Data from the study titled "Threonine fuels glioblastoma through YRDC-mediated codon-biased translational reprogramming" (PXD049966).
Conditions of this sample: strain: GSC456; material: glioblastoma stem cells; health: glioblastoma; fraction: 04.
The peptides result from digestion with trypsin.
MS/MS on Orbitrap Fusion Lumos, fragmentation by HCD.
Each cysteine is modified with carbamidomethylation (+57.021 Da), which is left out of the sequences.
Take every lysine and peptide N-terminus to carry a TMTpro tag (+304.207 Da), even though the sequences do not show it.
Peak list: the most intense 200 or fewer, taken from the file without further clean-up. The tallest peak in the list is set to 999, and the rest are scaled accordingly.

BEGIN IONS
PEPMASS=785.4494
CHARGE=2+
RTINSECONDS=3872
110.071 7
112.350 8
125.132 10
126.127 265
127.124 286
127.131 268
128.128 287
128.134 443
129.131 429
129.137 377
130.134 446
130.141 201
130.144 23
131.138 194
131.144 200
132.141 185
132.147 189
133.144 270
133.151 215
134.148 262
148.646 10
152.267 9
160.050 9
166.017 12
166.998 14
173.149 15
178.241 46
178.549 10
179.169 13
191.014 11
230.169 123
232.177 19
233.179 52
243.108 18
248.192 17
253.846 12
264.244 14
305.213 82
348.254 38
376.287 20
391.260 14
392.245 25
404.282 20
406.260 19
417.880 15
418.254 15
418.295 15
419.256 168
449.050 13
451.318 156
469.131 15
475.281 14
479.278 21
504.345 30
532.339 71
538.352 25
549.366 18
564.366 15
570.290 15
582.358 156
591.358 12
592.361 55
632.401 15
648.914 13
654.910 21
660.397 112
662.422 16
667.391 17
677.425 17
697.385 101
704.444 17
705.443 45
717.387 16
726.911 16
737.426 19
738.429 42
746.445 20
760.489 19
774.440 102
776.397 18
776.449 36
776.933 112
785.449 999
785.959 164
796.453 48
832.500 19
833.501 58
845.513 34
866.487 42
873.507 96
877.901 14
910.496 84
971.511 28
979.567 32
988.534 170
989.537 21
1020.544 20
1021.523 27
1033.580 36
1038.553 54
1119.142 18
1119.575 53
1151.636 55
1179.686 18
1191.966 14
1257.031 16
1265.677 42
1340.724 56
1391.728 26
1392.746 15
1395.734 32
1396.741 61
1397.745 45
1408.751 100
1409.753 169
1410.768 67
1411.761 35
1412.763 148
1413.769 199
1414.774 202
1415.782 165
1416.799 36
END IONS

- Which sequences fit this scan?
  NLQNVDMK [firm]

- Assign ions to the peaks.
  126.127: reporter ion, 127.124: reporter ion, 127.131: reporter ion, 128.128: reporter ion, 128.134: reporter ion, 129.131: reporter ion, 129.137: reporter ion, 130.134: reporter ion, 130.141: reporter ion, 130.144: reporter ion, 131.138: reporter ion, 131.144: reporter ion, 132.141: reporter ion, 132.147: reporter ion, 133.144: reporter ion, 133.151: reporter ion, 134.148: reporter ion, 243.108: internal QN, 305.213: tag ion, 391.260: a1, 419.256: b1, 451.318: y1, 504.345: a2, 532.339: b2, 582.358: y2, 632.401: a3, 660.397: b3, 697.385: y3, 746.445: a4, 774.440: b4, 776.933: precursor-NH3^2, 785.449: precursor^2, 796.453: y4, 845.513: a5, 873.507: b5, 910.496: y5, 971.511: b6-NH3, 988.534: b6, 989.537: b6+i, 1020.544: y6-H2O, 1021.523: y6-NH3, 1038.553: y6, 1119.575: b7, 1151.636: y7

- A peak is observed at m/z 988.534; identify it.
  m/z 988.534 is b6: the first 6 residues (NLQNVD), charge 1+.

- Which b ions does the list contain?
  b1, b2, b3, b4, b5, b6 and b7.

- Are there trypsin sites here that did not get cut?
  The peptide contains none.

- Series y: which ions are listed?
  y1, y2, y3, y4, y5, y6 and y7.